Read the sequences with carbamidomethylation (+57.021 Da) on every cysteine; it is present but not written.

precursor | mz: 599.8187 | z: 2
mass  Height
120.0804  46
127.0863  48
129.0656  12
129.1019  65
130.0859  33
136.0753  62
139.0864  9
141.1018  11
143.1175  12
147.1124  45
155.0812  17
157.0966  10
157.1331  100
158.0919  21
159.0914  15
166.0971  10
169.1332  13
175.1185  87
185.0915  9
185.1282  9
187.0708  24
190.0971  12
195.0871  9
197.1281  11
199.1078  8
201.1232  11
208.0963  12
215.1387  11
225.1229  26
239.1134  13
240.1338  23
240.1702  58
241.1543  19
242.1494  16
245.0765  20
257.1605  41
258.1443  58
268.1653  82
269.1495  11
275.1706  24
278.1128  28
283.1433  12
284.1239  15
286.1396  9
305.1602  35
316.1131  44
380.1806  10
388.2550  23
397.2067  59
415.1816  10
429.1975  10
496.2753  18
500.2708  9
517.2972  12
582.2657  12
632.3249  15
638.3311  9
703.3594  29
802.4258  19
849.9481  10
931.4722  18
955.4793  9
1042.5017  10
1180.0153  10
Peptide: [+26.0157]-IQEVADELQK [highly likely]
Mass error: -1.1 ppm
Share of listed intensity explained: 45%
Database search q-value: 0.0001
Peak identities:
y1-H2O	129.1019
y1-NH3	130.0859
y1	147.1124
a2	240.1702
y2-H2O	257.1605
y2-NH3	258.1443
b2	268.1653
y2	275.1706
int. VAD	286.1396
int. ADE	316.1131
b3-NH3	380.1806
y3	388.2550
b3	397.2067
int. EVAD	415.1816
int. ADEL	429.1975
b4	496.2753
y4-NH3	500.2708
y4	517.2972
y5	632.3249
y6	703.3594
y7	802.4258
y8	931.4722
y9-NH3	1042.5017

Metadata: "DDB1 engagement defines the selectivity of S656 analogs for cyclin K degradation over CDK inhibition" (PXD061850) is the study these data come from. Species of origin: Homo sapiens. Experimental condition: strain: OCI-AML5; material: cells. Protease used: trypsin. Instrument and fragmentation method: Q Exactive HF, HCD.